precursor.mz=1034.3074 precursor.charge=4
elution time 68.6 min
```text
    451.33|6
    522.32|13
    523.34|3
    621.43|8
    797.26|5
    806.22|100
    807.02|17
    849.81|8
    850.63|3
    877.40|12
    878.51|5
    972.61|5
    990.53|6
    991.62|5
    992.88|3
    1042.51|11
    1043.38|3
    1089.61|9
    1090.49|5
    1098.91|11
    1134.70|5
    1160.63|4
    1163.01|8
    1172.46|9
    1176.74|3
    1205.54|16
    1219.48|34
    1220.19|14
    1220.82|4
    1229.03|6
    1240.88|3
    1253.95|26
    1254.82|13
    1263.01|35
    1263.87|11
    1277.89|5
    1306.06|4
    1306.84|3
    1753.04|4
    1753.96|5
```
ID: [iTRAQ8plex]-QFYQTPALSAELVC[Carbamidomethyl]AVLQLSPPEHTEEGLVAK[iTRAQ8plex]
Reliability: 90%
Other contenders: none in contention
Mods: an iTRAQ 8-plex tag on the N-terminus, carbamidomethylation on C14 and an iTRAQ 8-plex tag on K32
Molecular formula: C172[13C]14H297N45[15N]2O56S
Bonds covered: 10 of 31
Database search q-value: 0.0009
Stretches of unproven order: Q1-T5, P6-V13, C14-V16, P21-L29
Ions assigned: y1 451.33, y2 522.32, y2+i 523.34, y3 621.43, y12^2 806.22, y13^2 849.81, b5 972.61, b16^2 1042.51, b17-H2O^2 1089.61, b17^2 1098.91, b18^2 1163.01, b19^2 1219.48, b20-H2O^2 1253.95, b20^2 1263.01, b13 1753.04, b13+i 1753.96

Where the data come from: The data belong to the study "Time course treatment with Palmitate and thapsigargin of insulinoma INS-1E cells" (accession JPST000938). Species of origin: Rattus rattus. The sample: material: INS-1E insulinoma cells; strain: INS-1E. Proteins were digested with trypsin. The instrument was LTQ Orbitrap Velos, and the fragmentation method was CID. The fragment scans are low resolution (about ±0.5 m/z).